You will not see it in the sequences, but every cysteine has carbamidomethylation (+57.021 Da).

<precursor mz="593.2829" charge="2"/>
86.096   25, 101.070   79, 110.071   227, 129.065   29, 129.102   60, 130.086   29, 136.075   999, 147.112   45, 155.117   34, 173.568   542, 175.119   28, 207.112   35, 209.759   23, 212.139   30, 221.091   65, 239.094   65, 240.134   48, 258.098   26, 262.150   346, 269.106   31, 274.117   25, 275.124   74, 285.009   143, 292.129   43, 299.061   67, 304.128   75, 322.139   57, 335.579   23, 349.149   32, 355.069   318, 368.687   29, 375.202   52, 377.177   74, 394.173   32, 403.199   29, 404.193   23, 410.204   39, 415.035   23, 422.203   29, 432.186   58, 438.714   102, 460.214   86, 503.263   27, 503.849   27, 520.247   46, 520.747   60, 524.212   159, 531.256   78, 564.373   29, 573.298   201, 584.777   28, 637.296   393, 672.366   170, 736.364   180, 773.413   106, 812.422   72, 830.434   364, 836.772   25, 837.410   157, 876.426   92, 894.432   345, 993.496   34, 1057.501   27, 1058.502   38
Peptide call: GAYGTVIM[+15.9949]DSR (99%)
Molecular formula: C49H80N14O18S
Theoretical neutral mass: 1184.5496 Da
Error: +1.4 ppm
Share of listed intensity explained: 66%
Observed mass: 1184.551 Da
Order not fixed by the main ion series: G1-A2
Fragment annotation:
86.096	L/I immonium
101.070	a2
129.065	b2
136.075	Y immonium
175.119	y1
221.091	int(YG)
262.150	y2
274.117	b3-H2O
292.129	b3
304.128	int(YGT-H2O)
322.139	int(YGT)
349.149	b4
368.687	y6++
377.177	y3
410.204	y7-H2O++
432.186	b5-H2O
438.714	y8-H2O++
460.214	y4-CH4SO
520.247	y9-H2O++
524.212	y4
531.256	b6-H2O
573.298	y5-CH4SO
637.296	y5
672.366	y6-CH4SO
736.364	y6
773.413	y7-CH4SO
830.434	y8-CH4SO
837.410	y7
876.426	y8-H2O
894.432	y8
993.496	y9-CH4SO
1057.501	y9

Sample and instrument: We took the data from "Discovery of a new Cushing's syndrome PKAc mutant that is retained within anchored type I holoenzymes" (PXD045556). Species listed for the study: Escherichia coli and Homo sapiens. Sample conditions: material: purified recombinant PKA catalytic subunit; genotype: PKAc W196G; method: nano-LC C18, Orbitrap Fusion, HCD DDA.